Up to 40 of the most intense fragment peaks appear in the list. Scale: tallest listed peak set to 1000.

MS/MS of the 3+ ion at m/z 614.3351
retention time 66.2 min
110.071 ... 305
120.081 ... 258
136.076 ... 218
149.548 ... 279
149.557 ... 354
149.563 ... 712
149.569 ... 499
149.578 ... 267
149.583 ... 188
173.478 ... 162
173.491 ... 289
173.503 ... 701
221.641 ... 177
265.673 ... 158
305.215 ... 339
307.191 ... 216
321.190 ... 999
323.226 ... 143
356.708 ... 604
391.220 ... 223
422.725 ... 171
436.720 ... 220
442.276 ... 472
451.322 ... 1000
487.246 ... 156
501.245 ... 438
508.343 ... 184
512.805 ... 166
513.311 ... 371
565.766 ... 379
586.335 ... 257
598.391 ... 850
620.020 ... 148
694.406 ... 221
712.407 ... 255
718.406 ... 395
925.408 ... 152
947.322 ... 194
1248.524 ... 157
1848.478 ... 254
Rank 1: (+304.21)-HAQAC(+57.02)EELFK(+304.21)
Match probability: 99%
Alternatives: nothing close
Precursor error: +2.0 ppm
Explained intensity: 49%
Backbone bonds with an ion: 9 of 9
Protein: Dual E2 ubiquitin-conjugating enzyme/E3 ubiquitin-protein ligase BIRC6 (Birc6, O88738)
Location: 2069-2078
Observed mass: 1839.983 Da
Annotated peaks: 451.322 is y1 +K(+304.21), 598.391 is y2 +F, 442.276 is b1 +(+304.21)-H, 221.641 is b1^2, 513.311 is b2 +A, 321.190 is b3^2 +Q, 712.407 is b4 +A, 356.708 is b4^2, 436.720 is b5^2 +C(+57.02), 501.245 is b6^2 +E, 565.766 is b7^2 +E, 110.071 is H immonium, 120.081 is F immonium, 305.215 is cleaved tag

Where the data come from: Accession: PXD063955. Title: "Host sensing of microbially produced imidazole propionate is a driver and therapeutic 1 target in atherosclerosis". Sample source (organism): Mus musculus. Protein digestion was performed with trypsin. Note that the data were acquired on Orbitrap Fusion with HCD fragmentation.